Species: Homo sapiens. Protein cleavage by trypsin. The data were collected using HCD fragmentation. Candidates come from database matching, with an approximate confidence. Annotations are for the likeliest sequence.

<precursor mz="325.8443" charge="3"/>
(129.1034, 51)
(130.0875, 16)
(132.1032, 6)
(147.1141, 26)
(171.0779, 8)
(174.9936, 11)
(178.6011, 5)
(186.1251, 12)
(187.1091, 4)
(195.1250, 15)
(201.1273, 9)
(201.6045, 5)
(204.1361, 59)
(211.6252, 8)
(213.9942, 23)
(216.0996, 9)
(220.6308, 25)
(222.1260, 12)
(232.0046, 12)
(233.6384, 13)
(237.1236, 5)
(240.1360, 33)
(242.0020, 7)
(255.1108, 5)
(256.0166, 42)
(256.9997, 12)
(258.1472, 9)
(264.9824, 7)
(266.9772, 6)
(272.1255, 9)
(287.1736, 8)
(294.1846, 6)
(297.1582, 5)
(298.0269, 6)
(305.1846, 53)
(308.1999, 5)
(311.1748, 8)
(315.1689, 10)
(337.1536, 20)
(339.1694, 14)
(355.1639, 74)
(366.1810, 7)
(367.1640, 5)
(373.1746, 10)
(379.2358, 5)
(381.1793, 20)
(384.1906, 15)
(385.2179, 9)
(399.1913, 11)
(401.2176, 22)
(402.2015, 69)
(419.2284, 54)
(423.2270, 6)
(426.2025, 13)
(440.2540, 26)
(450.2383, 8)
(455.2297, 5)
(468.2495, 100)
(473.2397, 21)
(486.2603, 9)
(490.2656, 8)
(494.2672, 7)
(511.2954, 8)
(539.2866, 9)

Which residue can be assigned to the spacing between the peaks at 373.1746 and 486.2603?
The residue mass of leucine or isoleucine (L/I) is 113.0841, which matches the gap of 113.0857.

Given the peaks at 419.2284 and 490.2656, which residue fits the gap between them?
The two peaks differ by 71.0372; this matches alanine (A), residue mass 71.0371.

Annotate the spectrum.
147.1141 = y1 +K | 204.1361 = y2 +G | 305.1846 = y3 +T | 419.2284 = y4 +N | 490.2656 = y5 +A | 258.1472 = b2 +EK | 373.1746 = b3 +D | 486.2603 = b4 +L | 129.1034 = y1-H2O | 130.0875 = y1-NH3 | 186.1251 = y2-H2O | 187.1091 = y2-NH3 | 287.1736 = y3-H2O | 401.2176 = y4-H2O | 402.2015 = y4-NH3 | 201.6045 = y4-NH3 2+ | 473.2397 = y5-NH3 | 237.1236 = y5-NH3 2+ | 240.1360 = b2-H2O | 355.1639 = b3-H2O | 468.2495 = b4-H2O | 539.2866 = b5-H2O | 216.0996 = internal NT

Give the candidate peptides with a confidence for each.
* EKDLANTGK (prob. 0.99)

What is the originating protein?
Kinectin (KTN1, Q86UP2), residues 887 to 895.

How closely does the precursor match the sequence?
Theoretical m/z = 325.8417, thus error = +8.0 ppm.

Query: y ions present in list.
y1, y2, y3, y4 and y5.

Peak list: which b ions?
b2, b3 and b4.